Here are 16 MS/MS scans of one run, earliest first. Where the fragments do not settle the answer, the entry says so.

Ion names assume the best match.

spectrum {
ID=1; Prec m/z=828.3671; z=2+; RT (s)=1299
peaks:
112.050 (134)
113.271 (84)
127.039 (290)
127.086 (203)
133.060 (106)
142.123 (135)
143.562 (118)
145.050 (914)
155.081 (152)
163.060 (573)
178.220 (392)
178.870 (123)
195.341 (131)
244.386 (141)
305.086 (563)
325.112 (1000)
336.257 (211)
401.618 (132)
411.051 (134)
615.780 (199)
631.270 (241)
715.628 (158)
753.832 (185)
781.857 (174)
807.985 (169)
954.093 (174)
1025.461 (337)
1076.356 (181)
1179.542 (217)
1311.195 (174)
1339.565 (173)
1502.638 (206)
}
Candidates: unknown

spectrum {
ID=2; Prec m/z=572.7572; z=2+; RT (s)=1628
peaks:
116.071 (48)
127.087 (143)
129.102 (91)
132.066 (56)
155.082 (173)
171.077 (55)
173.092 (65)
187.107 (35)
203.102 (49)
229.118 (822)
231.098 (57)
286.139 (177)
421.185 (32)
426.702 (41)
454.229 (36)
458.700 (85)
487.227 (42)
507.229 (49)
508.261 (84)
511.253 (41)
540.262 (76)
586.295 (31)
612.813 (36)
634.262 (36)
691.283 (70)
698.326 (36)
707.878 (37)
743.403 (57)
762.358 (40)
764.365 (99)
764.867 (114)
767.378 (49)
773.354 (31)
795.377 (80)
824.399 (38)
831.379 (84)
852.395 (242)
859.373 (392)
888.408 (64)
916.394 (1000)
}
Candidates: no peptide assigned

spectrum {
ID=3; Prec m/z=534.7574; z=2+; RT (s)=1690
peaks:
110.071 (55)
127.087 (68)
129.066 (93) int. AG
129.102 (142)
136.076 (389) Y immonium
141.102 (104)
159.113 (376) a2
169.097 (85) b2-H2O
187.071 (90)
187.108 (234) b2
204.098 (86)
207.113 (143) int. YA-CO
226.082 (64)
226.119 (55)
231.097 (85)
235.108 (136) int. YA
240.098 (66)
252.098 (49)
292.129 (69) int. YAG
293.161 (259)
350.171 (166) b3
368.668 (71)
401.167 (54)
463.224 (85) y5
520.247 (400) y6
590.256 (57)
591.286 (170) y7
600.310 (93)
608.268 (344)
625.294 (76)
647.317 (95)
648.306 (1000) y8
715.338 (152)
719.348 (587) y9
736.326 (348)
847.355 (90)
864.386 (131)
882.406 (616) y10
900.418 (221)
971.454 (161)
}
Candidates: {"SVYAGAGGSGSR": 0.99}

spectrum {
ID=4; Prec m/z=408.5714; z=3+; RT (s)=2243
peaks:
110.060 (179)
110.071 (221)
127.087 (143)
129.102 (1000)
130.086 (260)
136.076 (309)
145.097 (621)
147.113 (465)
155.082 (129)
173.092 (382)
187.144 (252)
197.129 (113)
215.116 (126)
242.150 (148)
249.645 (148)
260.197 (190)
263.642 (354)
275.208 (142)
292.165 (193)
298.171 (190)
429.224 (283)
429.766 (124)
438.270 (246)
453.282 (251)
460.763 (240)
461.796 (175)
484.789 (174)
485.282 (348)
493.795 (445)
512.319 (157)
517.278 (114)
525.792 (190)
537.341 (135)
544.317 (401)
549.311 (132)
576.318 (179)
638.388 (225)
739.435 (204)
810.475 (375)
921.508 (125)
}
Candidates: no confident match

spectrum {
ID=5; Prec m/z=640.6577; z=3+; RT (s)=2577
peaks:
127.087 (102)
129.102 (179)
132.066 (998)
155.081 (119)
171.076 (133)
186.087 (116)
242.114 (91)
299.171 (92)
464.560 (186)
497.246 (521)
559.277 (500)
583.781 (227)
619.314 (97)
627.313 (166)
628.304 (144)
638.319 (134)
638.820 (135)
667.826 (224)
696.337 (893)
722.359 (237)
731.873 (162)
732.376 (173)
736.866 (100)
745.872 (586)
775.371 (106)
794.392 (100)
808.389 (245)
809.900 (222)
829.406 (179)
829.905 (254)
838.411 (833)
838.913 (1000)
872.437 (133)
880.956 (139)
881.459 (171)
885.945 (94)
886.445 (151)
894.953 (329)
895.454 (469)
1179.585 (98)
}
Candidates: no peptide assigned

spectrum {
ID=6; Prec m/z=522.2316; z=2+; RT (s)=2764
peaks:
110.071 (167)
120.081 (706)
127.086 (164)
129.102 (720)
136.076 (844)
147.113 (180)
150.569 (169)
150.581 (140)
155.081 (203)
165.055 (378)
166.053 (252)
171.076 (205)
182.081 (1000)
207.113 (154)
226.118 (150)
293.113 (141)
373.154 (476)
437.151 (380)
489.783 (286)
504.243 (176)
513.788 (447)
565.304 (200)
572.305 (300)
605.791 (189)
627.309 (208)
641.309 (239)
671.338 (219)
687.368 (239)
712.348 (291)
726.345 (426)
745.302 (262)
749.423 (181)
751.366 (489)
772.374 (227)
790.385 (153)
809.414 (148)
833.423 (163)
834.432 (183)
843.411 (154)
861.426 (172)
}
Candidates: no reliable match

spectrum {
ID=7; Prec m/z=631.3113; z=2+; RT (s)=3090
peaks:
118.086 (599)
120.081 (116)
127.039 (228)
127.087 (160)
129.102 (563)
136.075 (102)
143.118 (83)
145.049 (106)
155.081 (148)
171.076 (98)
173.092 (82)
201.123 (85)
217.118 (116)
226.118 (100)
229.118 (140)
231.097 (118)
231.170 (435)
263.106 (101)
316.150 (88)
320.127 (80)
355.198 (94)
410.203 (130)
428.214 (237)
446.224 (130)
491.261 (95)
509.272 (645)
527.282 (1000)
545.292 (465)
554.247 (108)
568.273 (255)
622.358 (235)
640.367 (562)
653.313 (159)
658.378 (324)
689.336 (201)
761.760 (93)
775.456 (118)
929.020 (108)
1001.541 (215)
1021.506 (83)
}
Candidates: not identified

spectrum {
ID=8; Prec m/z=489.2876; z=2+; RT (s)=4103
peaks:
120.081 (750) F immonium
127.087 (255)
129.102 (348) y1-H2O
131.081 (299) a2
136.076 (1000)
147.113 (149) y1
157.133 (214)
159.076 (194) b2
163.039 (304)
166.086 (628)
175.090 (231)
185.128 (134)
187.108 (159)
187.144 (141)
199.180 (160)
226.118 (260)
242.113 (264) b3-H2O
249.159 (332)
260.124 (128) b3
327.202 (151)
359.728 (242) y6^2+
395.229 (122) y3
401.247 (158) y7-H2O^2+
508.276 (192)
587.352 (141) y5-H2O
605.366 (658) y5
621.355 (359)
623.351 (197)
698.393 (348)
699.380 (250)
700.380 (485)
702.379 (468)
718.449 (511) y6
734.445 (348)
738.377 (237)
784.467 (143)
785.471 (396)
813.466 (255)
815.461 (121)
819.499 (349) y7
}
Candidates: {"SATLPITFK": 0.90}

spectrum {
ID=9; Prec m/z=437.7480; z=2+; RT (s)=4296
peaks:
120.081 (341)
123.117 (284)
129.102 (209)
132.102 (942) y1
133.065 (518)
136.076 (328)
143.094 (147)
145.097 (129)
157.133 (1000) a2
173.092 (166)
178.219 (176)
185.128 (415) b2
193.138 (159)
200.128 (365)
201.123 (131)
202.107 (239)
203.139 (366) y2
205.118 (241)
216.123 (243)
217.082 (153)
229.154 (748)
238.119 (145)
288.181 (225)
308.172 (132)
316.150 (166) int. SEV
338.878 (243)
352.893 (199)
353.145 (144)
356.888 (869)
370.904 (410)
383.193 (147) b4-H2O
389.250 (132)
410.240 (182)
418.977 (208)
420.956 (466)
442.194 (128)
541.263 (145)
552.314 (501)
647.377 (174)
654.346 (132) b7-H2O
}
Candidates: {"ALSEVTAAL": 0.50, "TDVAATLAI": 0.20}

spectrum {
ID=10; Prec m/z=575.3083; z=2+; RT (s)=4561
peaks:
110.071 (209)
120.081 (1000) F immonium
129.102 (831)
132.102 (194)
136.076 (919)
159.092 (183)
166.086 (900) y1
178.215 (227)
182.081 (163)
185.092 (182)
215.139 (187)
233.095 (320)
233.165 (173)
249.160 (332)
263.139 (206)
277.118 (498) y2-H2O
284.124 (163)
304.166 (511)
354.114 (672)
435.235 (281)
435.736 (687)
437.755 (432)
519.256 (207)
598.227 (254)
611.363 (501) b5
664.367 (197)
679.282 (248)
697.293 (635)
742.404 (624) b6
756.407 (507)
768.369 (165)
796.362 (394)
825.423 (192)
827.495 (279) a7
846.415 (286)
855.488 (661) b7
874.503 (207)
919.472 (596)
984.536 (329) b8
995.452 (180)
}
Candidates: {"RVINQMLEF": 0.85}

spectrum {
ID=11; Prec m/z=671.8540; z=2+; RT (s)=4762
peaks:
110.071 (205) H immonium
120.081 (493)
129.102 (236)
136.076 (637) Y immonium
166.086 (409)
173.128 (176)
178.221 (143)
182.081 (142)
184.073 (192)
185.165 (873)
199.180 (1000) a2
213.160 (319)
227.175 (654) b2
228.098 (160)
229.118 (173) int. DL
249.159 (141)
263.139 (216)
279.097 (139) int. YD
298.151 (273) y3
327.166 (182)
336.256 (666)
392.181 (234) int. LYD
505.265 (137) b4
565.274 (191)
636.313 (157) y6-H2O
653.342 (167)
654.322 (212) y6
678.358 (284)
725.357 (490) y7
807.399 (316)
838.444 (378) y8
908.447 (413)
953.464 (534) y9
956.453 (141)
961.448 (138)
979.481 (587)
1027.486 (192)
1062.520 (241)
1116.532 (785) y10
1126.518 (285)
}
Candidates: {"LLYDLADQLHAA": 0.99}

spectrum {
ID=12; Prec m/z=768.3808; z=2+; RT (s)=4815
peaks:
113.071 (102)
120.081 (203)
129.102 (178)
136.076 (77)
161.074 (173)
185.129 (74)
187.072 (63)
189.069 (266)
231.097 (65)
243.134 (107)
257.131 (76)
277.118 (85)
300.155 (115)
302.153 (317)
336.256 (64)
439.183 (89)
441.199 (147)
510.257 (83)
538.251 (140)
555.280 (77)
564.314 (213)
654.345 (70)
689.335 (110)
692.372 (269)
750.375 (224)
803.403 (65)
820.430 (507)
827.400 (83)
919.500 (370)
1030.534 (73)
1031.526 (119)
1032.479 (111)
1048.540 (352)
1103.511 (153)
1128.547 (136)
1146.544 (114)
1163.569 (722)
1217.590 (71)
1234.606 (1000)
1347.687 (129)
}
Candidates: no confident match

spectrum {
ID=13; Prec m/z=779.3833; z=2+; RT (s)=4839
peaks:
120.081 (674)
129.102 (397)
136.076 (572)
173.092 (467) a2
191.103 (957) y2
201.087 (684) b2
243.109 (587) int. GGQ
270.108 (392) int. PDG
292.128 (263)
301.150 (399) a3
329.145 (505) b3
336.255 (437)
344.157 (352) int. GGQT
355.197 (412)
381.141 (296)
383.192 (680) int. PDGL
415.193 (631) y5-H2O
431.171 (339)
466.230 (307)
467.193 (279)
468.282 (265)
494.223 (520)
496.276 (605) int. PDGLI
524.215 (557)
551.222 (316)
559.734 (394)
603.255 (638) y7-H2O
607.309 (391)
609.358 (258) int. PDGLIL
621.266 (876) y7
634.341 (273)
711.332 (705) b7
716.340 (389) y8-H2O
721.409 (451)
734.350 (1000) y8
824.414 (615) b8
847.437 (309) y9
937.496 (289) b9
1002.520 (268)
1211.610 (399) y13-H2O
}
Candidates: {"AEQPDGLILGMGGQTA": 0.90}

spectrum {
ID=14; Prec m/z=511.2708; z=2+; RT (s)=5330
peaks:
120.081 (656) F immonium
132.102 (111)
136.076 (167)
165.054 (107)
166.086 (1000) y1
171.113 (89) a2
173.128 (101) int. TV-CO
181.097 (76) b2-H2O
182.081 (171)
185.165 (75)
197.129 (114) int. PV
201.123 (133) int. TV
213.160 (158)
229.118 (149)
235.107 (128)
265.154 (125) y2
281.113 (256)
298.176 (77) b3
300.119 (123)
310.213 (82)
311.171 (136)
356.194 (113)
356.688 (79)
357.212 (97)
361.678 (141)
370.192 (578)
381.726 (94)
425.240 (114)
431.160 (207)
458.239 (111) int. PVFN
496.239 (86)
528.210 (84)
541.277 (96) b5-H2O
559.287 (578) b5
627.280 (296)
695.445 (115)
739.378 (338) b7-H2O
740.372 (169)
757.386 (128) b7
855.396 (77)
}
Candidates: {"TPVFNPTVF": 0.85}

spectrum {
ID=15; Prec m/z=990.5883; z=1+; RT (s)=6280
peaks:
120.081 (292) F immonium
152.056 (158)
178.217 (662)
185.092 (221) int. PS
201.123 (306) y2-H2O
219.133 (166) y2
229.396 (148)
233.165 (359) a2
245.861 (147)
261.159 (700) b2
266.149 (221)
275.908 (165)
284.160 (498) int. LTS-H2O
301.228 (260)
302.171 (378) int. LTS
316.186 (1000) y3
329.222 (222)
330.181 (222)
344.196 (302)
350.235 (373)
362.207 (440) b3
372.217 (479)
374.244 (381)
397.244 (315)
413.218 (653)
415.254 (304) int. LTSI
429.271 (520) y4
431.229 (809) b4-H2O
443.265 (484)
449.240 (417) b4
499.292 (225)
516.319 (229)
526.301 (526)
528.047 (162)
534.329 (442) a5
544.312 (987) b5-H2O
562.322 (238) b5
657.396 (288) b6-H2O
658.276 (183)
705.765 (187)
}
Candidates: {"FLTSILPSL": 0.98}

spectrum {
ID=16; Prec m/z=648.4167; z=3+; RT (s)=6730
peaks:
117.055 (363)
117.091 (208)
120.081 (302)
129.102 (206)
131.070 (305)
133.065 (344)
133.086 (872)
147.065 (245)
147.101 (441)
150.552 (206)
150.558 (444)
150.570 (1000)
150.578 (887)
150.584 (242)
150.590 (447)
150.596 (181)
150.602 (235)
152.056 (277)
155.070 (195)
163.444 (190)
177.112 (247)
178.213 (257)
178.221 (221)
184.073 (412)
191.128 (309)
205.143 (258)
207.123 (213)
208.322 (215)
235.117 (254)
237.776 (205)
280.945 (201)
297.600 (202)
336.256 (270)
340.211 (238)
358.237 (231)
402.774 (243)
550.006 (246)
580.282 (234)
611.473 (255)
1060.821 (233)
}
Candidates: unknown

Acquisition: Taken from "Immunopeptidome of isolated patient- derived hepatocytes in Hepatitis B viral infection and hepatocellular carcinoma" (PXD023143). The sample material stems from Homo sapiens. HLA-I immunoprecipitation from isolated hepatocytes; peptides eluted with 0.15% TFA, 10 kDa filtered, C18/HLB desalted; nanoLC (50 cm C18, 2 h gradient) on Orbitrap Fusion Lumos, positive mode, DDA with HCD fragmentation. Sample details: extract: HLA-I bound peptides (immunoprecipitation). Take into account that no protease digestion was applied to these peptides. Spectra were acquired by HCD fragmentation; the instrument was Orbitrap Fusion Lumos.